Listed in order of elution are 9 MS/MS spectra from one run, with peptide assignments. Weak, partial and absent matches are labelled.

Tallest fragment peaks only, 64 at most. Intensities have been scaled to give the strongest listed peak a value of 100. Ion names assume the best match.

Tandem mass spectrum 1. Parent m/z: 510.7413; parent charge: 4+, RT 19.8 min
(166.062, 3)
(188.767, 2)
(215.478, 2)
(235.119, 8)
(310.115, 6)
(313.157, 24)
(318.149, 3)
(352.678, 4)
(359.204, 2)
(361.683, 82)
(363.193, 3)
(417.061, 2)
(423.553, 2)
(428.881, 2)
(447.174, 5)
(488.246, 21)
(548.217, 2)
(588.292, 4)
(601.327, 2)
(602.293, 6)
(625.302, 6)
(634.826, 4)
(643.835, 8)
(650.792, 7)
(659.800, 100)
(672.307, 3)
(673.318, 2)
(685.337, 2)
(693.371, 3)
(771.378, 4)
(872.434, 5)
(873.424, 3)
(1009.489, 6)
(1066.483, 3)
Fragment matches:
359.204  y3 +SPR
488.246  y4 +E
625.302  y5 +H
313.157  y5²⁺
361.683  y6²⁺ +P
672.307  b5
771.378  b6 +V
872.434  b7 +T
1009.489  b8 +H
602.293  b10²⁺ +GH
659.800  b11²⁺ +D
352.678  y6-H2O²⁺
650.792  b11-H2O²⁺
235.119  int(PH)
310.115  int(GHD)
447.174  int(HGHD)
Likeliest peptide: ARWQ[Deamidated]EVTHGHDPHESPR (strong)
Molecular formula: C87H126N30O28
Species: Ferrimicrobium acidiphilum

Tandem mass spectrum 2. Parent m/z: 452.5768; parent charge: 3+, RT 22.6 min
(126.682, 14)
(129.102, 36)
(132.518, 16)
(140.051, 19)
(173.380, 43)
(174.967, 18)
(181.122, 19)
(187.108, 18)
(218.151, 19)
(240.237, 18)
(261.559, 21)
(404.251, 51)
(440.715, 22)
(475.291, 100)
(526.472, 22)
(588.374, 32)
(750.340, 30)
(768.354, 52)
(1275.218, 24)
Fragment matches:
218.151  y2 +AK
404.251  y4 +SV
475.291  y5 +A
588.374  y6 +I
768.354  b7
129.102  y1-H2O
750.340  b7-H2O
187.108  int(SV)
Likeliest peptide: GTIHETEIASVAK (strong)
Molecular formula: C58H98N16O21
Species: Ferrimicrobium acidiphilum

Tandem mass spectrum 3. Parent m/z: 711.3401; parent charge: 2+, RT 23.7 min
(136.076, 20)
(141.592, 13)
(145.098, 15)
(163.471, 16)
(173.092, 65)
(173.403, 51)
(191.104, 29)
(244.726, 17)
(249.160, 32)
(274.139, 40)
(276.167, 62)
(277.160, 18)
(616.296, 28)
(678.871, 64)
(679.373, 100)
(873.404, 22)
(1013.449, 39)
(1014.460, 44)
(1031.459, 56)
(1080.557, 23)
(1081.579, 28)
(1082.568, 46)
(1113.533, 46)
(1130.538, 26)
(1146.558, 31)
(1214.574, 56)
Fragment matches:
191.104  y2 +AT
277.160  b2 +LY
616.296  b5 +MAH
873.404  b7 +QE
1031.459  b9 +GT
1130.538  b10 +V
173.092  y2-H2O
274.139  y3-H2O
1013.449  b9-H2O
249.160  a2
136.076  Y immonium
1014.460  b9-H2O isotope
Likeliest peptide: LYMAHQEGTVTAT (strong)
Molecular formula: C61H96N16O21S
Species: Ferrimicrobium acidiphilum

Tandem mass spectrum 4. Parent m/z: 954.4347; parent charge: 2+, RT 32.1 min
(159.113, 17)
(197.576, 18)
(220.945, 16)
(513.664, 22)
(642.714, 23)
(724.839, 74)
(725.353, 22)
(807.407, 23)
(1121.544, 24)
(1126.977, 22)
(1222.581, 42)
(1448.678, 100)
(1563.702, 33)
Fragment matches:
807.407  y7
1222.581  y11
1448.678  y13 +PE
724.839  y13²⁺
1563.702  y14 +D
159.113  a2
Likeliest peptide: SVGTDPETGQEIFAQ[Deamidated]N[Deamidated]GR (moderate)

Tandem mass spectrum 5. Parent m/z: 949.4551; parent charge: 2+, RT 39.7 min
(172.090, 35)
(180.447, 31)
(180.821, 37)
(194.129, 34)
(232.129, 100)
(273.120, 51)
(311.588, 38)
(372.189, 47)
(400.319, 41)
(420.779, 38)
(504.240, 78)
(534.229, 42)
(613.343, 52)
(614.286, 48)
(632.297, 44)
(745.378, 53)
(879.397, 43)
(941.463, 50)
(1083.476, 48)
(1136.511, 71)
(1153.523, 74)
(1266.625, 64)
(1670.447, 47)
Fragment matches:
232.129  y2 +VN
504.240  y5 +SGQ
632.297  y6 +Q
745.378  y7 +L
1153.523  b11
614.286  y6-H2O
879.397  b8-H2O
1136.511  b11-NH3
273.120  int(SNA)
372.189  int(SGQV)
Likeliest peptide: YFSNANSLNAALQSGQVN (weak)

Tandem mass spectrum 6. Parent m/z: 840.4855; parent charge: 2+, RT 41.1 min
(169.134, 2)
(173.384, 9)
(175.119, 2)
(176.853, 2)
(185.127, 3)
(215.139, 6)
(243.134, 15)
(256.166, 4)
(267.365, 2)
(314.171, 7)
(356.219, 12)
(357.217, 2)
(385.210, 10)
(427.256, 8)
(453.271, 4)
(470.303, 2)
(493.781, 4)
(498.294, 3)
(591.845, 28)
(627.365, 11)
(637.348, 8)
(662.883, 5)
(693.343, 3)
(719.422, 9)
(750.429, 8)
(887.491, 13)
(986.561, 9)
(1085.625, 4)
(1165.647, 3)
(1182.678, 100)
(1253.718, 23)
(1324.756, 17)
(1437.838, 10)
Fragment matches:
175.119  y1 +R
637.348  y4 +WYL
750.429  y5 +I
887.491  y6 +H
986.561  y7 +V
493.781  y7²⁺
1085.625  y8 +V
1182.678  y9 +P
591.845  y9²⁺
1253.718  y10 +A
627.365  y10²⁺
1324.756  y11 +A
662.883  y11²⁺
1437.838  y12 +L
719.422  y12²⁺
243.134  b2 +IE
356.219  b3 +L
427.256  b4 +A
498.294  b5 +A
1165.647  y9-NH3
215.139  a2
185.127  int(LA)
256.166  int(LAA)
314.171  int(ELA)
385.210  int(ELAA)
Likeliest peptide: IELAAPVVHIWYLR (very strong)
Molecular formula: C82H126N20O18
Species: Ferrimicrobium acidiphilum

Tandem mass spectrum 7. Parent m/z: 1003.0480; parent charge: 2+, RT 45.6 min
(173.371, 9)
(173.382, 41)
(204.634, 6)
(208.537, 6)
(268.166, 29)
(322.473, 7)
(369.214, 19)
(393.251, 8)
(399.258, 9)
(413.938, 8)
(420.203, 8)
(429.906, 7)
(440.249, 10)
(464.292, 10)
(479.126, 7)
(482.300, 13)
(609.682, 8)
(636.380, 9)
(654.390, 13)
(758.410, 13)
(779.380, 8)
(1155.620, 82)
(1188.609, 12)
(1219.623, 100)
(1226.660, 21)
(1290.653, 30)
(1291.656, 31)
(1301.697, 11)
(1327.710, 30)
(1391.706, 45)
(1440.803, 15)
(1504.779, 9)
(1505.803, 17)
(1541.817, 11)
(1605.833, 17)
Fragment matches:
420.203  y4
1219.623  y11
1290.653  y12 +A
1391.706  y13 +T
1504.779  y14 +L
1605.833  y15 +T
399.258  b4
1155.620  y11-CH4SO
1226.660  y12-CH4SO
1327.710  y13-CH4SO
268.166  b3-H2O
482.300  b5-H2O
1291.656  y12 isotope
Likeliest peptide: ATLLTLTAPEM[Oxidation]TVLLGGMR selected as M+1 (strong)
Molecular formula: C87H154N22O27S2
Species: Ferrimicrobium acidiphilum

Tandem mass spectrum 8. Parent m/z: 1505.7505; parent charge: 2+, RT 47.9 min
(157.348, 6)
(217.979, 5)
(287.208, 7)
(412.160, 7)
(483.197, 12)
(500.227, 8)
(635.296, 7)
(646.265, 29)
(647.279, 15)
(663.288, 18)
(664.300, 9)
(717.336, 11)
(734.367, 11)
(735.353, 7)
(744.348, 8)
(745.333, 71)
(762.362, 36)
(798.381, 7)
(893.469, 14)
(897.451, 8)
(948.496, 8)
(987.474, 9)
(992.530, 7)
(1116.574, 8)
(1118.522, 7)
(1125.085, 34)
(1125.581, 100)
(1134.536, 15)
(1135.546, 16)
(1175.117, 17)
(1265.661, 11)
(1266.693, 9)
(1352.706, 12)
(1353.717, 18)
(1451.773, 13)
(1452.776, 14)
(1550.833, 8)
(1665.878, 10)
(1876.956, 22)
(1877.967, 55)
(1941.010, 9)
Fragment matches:
893.469  y8
992.530  y9 +V
1265.661  y12 +TTA
1352.706  y13 +S
1451.773  y14 +V
1550.833  y15 +V
1876.956  y18 +PDN
1125.085  y22²⁺
500.227  b5
663.288  b6 +Y
762.362  b7 +V
987.474  b10 +PGA
1134.536  b11 +F
1116.574  y22-NH3²⁺
412.160  b4-NH3
483.197  b5-NH3
646.265  b6-NH3
744.348  b7-H2O
745.333  b7-NH3
635.296  a6
734.367  a7
1135.546  b11 isotope
1353.717  y13 isotope
1452.776  y14 isotope
Likeliest peptide: ANWGAYVPGAFPDNVVSTTAVN[Deamidated]ANTVVFK (weak) / ANWGAYVPGAFPDNVVSTTAVNAN[Deamidated]TVVFK (weak)
Localization is not certain.

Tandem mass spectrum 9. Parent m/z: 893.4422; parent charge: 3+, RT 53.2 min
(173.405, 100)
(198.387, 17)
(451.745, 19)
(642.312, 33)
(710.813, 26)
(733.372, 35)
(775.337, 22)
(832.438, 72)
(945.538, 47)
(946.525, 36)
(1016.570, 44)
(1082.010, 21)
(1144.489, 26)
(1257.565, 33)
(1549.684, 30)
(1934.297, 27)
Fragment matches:
733.372  y7
832.438  y8 +V
945.538  y9 +I
1016.570  y10 +A
642.312  b7
1144.489  b11
1257.565  b12 +I
1549.684  b14 +YE
Likeliest peptide: EAGGVLDPEEM[Oxidation]IYELAIVDLTDAAK (strong) / EAGGVLDP[Oxidation]EEMIYELAIVDLTDAAK (very weak)
Localization is not certain.
Molecular formula: C117H188N26O43S
Species: Ferrimicrobium acidiphilum

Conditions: The sample was taken from Ferrimicrobium acidiphilum DSM 19497. The sample: strain: DSM 19497; material: cells. Peptides were generated by digestion with trypsin. The spectra come from Orbitrap Fusion, and fragmentation was by HCD.